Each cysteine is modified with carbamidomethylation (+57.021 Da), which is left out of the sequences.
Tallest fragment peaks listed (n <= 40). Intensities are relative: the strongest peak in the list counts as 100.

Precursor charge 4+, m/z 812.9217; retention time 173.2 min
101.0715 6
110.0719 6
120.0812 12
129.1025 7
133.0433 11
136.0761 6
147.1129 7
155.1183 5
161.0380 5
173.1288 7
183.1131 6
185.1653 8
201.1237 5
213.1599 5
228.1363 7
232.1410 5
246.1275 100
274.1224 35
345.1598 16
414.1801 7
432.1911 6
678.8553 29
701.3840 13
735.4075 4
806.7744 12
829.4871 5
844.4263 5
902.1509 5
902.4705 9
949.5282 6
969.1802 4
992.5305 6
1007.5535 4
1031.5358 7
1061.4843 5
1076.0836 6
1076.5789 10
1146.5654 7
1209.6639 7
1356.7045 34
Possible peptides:
  CIASLNGDPAVHGFIVQLPLDSDKPINTEK [very strong, 99%]
Modifications: only the fixed ones
Theoretical neutral mass: 3247.6547 Da
Explained intensity: 89%
Bond coverage: 15 of 29
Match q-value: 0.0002
Neutral mass: 3247.658 Da
Order not shown by the fragments: C1-I2, N6-D8, P9-V11, G13-Q17, P19-L20, S22-D23, P25-I26, N27-E29
Annotated peaks: 101.0715 immonium Q, 110.0719 immonium H, 120.0812 immonium F, 129.1025 y1-H2O, 133.0433 a1, 147.1129 y1, 173.1288 int(SL-CO), 183.1131 int(SL-H2O), 185.1653 int(IV-CO), 201.1237 int(SL), 213.1599 int(IV), 228.1363 int(LN), 246.1275 y4²⁺, 274.1224 b2, 345.1598 b3, 414.1801 b4-H2O, 432.1911 b4, 678.8553 y12²⁺, 701.3840 y6, 735.4075 y13²⁺, 806.7744 y22³⁺, 829.4871 y7, 902.1509 y25³⁺, 992.5305 y28³⁺, 1007.5535 y18²⁺, 1031.5358 y9, 1076.0836 y19²⁺, 1076.5789 y19²⁺ isotope, 1146.5654 y10, 1209.6639 y22²⁺, 1356.7045 y12

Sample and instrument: Experimental condition: organism: Gallus gallus; fraction: high-pH fraction 7. The digest was prepared with trypsin. The measurements used Q Exactive as the mass spectrometer and HCD for fragmentation.